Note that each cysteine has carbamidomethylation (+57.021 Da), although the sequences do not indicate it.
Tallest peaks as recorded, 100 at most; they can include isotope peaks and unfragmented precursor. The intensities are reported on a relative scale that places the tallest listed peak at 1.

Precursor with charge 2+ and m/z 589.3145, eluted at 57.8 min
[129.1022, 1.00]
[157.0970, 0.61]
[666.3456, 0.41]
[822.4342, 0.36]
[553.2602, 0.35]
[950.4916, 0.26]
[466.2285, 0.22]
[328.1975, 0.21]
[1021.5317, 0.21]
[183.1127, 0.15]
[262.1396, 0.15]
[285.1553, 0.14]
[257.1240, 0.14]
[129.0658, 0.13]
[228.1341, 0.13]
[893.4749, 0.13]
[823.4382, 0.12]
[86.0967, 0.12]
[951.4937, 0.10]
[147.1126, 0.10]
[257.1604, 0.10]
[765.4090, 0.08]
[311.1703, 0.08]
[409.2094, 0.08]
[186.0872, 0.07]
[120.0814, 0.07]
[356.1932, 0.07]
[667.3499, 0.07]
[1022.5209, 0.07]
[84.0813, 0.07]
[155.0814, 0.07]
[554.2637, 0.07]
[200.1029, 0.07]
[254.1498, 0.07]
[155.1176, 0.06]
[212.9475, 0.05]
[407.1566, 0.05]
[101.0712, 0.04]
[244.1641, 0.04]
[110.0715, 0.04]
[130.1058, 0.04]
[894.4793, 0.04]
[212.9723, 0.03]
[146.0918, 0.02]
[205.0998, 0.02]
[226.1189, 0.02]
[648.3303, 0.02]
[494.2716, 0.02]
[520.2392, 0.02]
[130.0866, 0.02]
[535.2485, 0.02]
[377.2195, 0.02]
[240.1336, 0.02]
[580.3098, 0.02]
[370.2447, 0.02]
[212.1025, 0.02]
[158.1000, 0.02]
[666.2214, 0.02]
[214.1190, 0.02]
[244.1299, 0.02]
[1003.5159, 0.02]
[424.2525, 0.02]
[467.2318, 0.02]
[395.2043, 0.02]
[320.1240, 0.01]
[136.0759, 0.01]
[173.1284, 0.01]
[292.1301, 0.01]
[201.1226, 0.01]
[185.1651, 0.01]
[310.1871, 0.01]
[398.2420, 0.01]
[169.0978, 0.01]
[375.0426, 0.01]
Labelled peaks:
immonium K-NH3 84.0813
immonium L/I 86.0967
internal AG-CO 101.0712
immonium F 120.0814
internal AG 129.0658
a(2)+ 129.1022
y(1)-NH3+ 130.0866
a(2)+ M+1 130.1058
y(1)+ 147.1126
b(2)+ 157.0970
b(2)+ M+1 158.1000
internal LS-CO 173.1284
internal LS-H2O 183.1127
internal GAG 186.0872
internal AGA 200.1029
internal LS 201.1226
b(3)+ 228.1341
y(2)-H2O+ 244.1299
internal AGAG 257.1240
a(4)+ 257.1604
y(2)+ 262.1396
b(4)+ 285.1553
internal SGF 292.1301
internal GFD 320.1240
a(5)+ 328.1975
b(5)+ 356.1932
b(6)-H2O+ 395.2043
internal SGFD 407.1566
y(3)+ 409.2094
y(4)+ 466.2285
y(4)+ M+1 467.2318
b(7)-H2O+ 494.2716
y(5)-H2O+ 535.2485
y(5)+ 553.2602
y(5)+ M+1 554.2637
parent-H2O++ 580.3098
y(6)-H2O+ 648.3303
y(6)+ 666.3456
y(6)+ M+1 667.3499
y(7)+ 765.4090
y(8)+ 822.4342
y(8)+ M+1 823.4382
y(9)+ 893.4749
y(9)+ M+1 894.4793
y(10)+ 950.4916
y(10)+ M+1 951.4937
y(11)-H2O+ 1003.5159
y(11)+ 1021.5317
Peptide candidates: {"GVAGAGVLSGFDK": "99%"}
Formula: C52H84N14O17
Mass error: +0.5 ppm
Intensity explained: 88%
From protein: ADP/ATP translocase (DPMN_023716, A0A9D4RBM8)
Location: 284-296
Taxon: Dreissena polymorpha
Neutral mass: 1176.614 Da
Stretches of unproven order: G1-V2

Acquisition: This sample is of Dreissena polymorpha origin. Digest: trypsin. The instrument in this experiment was Q Exactive.